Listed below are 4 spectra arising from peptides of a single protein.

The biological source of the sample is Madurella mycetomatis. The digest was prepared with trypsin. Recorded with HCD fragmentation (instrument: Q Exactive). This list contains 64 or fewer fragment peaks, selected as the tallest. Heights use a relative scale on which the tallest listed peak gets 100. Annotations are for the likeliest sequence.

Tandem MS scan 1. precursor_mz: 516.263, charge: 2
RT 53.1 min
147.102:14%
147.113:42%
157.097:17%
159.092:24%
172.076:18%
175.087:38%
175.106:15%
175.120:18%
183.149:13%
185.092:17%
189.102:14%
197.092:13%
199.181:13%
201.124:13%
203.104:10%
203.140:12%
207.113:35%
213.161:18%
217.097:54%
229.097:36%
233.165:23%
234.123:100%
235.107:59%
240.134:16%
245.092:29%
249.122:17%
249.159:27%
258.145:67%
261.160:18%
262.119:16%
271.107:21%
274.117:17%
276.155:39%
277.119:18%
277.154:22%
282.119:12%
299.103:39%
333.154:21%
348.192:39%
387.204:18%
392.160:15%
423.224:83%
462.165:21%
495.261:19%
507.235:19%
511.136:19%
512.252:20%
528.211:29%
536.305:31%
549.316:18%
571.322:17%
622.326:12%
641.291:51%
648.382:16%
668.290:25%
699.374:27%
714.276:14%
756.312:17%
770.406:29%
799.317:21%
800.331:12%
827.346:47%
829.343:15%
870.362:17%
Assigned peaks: y1 at 147.113 | a2 at 234.123 | b2-NH3 at 245.092 | y2-H2O at 258.145 | b2 at 262.119 | y2 at 276.155 | b3 at 333.154 | int AYL at 348.192 | y3 at 423.224 | int FAYL at 495.261 | y4 at 536.305 | y5 at 699.374 | y6 at 770.406
Candidate: NFAYLFEK
Conf.: secure, 99%
Next best: none in contention

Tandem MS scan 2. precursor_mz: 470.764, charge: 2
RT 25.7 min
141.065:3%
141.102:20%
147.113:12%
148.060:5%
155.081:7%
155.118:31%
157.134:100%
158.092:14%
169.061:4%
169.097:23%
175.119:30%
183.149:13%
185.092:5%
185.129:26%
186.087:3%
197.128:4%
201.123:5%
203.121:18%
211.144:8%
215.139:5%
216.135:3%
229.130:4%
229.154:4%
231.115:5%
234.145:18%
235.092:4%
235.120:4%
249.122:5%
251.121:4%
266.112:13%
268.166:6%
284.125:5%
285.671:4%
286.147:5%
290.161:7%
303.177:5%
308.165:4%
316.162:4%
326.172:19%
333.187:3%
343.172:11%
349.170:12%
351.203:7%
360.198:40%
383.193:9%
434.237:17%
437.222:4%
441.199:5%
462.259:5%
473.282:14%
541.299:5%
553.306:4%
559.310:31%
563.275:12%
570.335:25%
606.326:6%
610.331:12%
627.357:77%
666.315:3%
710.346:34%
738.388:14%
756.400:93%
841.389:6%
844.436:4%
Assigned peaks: int GP at 155.081 | a2 at 157.134 | y1-NH3 at 158.092 | y1 at 175.119 | int PL-CO at 183.149 | b2 at 185.129 | int GGA at 186.087 | int PL at 211.144 | y2-NH3 at 229.130 | int EGP-H2O at 266.112 | int GPL at 268.166 | int EGP at 284.125 | y6^2 at 285.671 | y3-NH3 at 286.147 | y3 at 303.177 | y4-NH3 at 343.172 | y4 at 360.198 | y5 at 473.282 | y6-NH3 at 553.306 | y6 at 570.335 | y7-NH3 at 610.331 | y7 at 627.357 | y8-H2O at 738.388 | y8 at 756.400
Candidate: AIEGPLGGAR
Conf.: secure, 99%
Next best: none in contention

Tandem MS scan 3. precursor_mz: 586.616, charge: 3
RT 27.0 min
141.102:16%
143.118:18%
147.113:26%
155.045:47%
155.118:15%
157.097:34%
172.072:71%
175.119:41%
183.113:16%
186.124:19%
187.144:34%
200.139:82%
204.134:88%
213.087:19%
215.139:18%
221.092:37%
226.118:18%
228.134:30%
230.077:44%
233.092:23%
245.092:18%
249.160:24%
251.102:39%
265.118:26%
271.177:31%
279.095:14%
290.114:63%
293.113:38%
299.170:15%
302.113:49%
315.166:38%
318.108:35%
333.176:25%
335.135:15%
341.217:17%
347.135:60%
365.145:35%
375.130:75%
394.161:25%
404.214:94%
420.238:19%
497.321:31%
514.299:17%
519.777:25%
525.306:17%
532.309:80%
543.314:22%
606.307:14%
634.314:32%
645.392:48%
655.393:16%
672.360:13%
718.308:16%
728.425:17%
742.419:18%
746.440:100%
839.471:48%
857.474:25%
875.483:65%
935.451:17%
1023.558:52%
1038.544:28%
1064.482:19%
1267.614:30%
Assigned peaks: y1 at 147.113 | b2-NH3 at 155.045 | int GV at 157.097 | b2 at 172.072 | y2-H2O at 186.124 | int TL-CO at 187.144 | int KA at 200.139 | y2 at 204.134 | int TL at 215.139 | int YG at 221.092 | int GGD at 230.077 | int DY-CO at 251.102 | int YE-CO at 265.118 | int DY at 279.095 | int YE at 293.113 | y3-H2O at 315.166 | b3-NH3 at 318.108 | y3 at 333.176 | b3 at 335.135 | b4-NH3 at 375.130 | int YET at 394.161 | y4 at 404.214 | y5-H2O at 514.299 | y9^2 at 519.777 | y5 at 532.309 | y12^2 at 634.314 | y6 at 645.392 | y7-H2O at 728.425 | y7 at 746.440 | y8-H2O at 857.474 | y8 at 875.483 | y9 at 1038.544 | y12 at 1267.614
Candidate: GNYGVGGDYETLKAEGK
Conf.: secure, 99%
Next best: none in contention

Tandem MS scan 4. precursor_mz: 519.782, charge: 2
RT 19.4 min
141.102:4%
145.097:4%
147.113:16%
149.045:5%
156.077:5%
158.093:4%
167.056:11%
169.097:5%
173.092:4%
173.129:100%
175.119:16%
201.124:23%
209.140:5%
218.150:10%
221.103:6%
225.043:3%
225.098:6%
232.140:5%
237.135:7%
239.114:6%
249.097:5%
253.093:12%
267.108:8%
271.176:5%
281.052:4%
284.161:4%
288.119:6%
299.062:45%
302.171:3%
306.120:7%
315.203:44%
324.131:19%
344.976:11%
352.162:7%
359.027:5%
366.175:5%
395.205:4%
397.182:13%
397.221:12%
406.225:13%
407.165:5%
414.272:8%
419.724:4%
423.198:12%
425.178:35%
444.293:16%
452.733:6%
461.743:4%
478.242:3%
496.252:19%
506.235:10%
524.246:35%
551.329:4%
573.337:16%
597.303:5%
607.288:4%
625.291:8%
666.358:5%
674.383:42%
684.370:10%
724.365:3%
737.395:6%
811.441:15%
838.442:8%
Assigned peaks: y1 at 147.113 | a2 at 173.129 | b2 at 201.124 | y2 at 218.150 | b3-H2O at 284.161 | int TAD at 288.119 | b3 at 302.171 | y3 at 315.203 | int ADH at 324.131 | int DHV at 352.162 | y4 at 414.272 | y8^2 at 419.724 | int ADHV at 423.198 | int TADH at 425.178 | y5 at 551.329 | a6 at 597.303 | b6-H2O at 607.288 | b6 at 625.291 | y6 at 666.358 | b7 at 724.365 | y7 at 737.395 | y8 at 838.442
Candidate: SLTADHVPAK
Conf.: secure, 99%
Next best: none in contention

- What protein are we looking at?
  (S)-2-haloacid dehalogenase (MMYC01_200341, A0A175WHR5).

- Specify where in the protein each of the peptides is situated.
  AIEGPLGGAR (143-152), NFAYLFEK (171-178), SLTADHVPAK (198-207), GNYGVGGDYETLKAEGK (224-240).

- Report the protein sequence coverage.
  Residues covered: 45; residues in the protein: 271; coverage: 17%.